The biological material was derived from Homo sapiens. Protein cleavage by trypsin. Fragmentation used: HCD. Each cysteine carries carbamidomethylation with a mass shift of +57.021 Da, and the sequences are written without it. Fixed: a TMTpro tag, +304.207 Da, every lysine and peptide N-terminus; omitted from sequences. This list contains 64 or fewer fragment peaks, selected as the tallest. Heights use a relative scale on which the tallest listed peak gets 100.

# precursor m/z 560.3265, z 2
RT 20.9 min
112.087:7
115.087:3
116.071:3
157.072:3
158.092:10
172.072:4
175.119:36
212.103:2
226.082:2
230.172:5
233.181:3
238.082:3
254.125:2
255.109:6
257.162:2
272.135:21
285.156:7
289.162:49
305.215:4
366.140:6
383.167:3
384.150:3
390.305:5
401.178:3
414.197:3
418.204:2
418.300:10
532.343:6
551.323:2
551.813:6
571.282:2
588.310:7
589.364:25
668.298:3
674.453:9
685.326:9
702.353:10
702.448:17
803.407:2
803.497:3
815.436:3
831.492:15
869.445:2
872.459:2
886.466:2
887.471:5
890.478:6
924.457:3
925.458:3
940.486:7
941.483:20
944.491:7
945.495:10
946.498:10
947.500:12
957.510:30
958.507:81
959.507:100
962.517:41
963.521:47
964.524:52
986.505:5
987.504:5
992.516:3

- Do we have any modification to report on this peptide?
  No, nothing to report.

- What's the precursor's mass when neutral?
  1118.638 Da [(m/z − 1.00728) × 2].

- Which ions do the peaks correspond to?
  y2 at 289.162 | y1 at 175.119 | b3 at 589.364 | y2-NH3 at 272.135 | b4 at 702.448 | b5 at 831.492 | y6 at 702.353 | y1-NH3 at 158.092 | b1 at 418.300 | y6-NH3 at 685.326 | a4 at 674.453 | immonium R-NH3 at 112.087 | y5 at 588.310 | int NGL at 285.156 | b2 at 532.343 | prec-NH3²⁺ at 551.813 | a1 at 390.305 | cleaved tag at 305.215 | int NGLE at 414.197 | y3-NH3 at 401.178 | a5 at 803.497 | prec-H2O²⁺ at 551.323 | y3 at 418.204 | y5-NH3 at 571.282

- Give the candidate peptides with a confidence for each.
  LNGLENR (0.99)

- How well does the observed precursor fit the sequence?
  The error is +1.4 ppm, given a calculated m/z of 560.3257.